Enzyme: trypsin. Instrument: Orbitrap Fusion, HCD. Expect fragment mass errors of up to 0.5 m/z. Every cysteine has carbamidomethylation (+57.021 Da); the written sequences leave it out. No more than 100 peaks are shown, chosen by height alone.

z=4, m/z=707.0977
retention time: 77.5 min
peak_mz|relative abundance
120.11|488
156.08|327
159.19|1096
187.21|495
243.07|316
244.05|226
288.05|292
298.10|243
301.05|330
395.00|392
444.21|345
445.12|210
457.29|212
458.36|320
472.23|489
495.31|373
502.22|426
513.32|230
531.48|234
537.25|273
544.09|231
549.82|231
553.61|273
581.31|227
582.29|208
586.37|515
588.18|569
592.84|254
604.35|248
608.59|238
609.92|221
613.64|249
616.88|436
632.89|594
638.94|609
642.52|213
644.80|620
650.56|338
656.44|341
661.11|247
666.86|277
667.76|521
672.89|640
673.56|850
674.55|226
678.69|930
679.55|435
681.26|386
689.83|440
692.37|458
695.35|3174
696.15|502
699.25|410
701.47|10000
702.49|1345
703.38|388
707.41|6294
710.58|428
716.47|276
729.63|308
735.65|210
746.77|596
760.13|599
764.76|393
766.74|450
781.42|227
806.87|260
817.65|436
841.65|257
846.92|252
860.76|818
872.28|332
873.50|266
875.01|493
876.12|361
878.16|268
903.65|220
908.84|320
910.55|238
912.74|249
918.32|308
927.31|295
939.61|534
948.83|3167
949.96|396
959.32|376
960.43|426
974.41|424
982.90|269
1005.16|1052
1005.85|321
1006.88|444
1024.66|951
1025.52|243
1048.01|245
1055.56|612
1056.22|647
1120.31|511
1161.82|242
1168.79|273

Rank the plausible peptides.
TGEWNGATIFDDYGHHPVEIQAVLR [firm]

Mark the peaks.
458.36 is y4; 586.37 is y5; 1024.66 is y9; 1161.82 is y10; 678.69 is y12 2+; 948.83 is y16 2+; 1005.16 is y17 2+; 588.18 is b5; 120.11 is imm F; 1025.52 is y9 isotope

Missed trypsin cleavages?
No, none.

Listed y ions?
y4, y5, y9, y10, y12, y16 and y17.